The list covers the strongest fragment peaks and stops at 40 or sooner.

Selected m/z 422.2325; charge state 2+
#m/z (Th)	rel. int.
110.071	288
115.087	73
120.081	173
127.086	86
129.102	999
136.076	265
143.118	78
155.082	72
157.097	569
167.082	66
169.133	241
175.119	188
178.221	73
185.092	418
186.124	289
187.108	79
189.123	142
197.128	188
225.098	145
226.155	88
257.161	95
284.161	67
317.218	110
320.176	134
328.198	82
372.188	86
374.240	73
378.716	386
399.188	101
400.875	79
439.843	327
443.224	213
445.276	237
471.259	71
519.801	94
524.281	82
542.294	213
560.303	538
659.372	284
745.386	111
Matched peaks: 157.097 is a2, 167.082 is b2-H2O, 169.133 is int PV-CO, 185.092 is b2, 186.124 is int GK, 189.123 is y2, 197.128 is int PV, 257.161 is int AGK, 284.161 is b3, 317.218 is y3, 328.198 is int AGKA, 372.188 is int DAGK, 374.240 is y4, 378.716 is y8++, 399.188 is b4, 445.276 is y5, 542.294 is y6-H2O, 560.303 is y6, 659.372 is y7
Proposed sequence: SPVDAGKAV
Estimated confidence: high
Alternatives: none close
Mods: none; Theoretical neutral mass: 842.4498 Da; Mass error: +0.8 ppm; Intensity explained: 53%; Bond coverage: 7 of 8; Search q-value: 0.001; Organism: Homo sapiens; Neutral mass: 842.450 Da; Order not fixed by the main ion series: A8-V9

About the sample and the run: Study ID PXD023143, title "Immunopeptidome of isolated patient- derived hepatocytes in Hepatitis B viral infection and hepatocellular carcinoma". The sample under study is from Homo sapiens. Recorded for this sample: extract: HLA-I bound peptides (immunoprecipitation). Digestion: none; peptides measured without protease treatment. Setup: Orbitrap Fusion Lumos, HCD.